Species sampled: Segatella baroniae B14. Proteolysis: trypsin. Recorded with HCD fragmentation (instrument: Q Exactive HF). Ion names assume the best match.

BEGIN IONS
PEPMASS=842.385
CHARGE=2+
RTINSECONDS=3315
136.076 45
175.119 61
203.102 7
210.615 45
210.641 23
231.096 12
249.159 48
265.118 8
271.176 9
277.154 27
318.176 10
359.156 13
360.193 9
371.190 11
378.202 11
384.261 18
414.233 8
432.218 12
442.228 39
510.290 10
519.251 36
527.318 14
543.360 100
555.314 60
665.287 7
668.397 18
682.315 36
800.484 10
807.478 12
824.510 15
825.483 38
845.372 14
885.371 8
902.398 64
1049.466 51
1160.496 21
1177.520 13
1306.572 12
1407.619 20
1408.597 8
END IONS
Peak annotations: 318.176 = y_3, 432.218 = y_4, 519.251 = y_5, 682.315 = y_6, 845.372 = y_7, 902.398 = y_8, 1049.466 = y_9, 1177.520 = y_10, 1306.572 = y_11, 1407.619 = y_12, 277.154 = b_2, 378.202 = b_3, 665.287 = y_6-NH3, 885.371 = y_8-NH3, 1160.496 = y_10-NH3, 360.193 = b_3-H2O, 249.159 = a_2, 203.102 = internal TE-CO, 231.096 = internal TE, 265.118 = internal YT, 359.156 = internal TEQ, 136.076 = imm. Y
Peptide: LYTEQFGYYSNNGK
Conf.: very high, 99%
Other contenders: -
Elemental formula: C77H106N18O25; Bonds covered: 10 of 13; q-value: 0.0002; Protein: Xyl3B (PBR_0906, D5KJA4); Species: Segatella baroniae; Measured neutral mass: 1682.755 Da; Stretches of unproven order: L1-Y2, N12-K14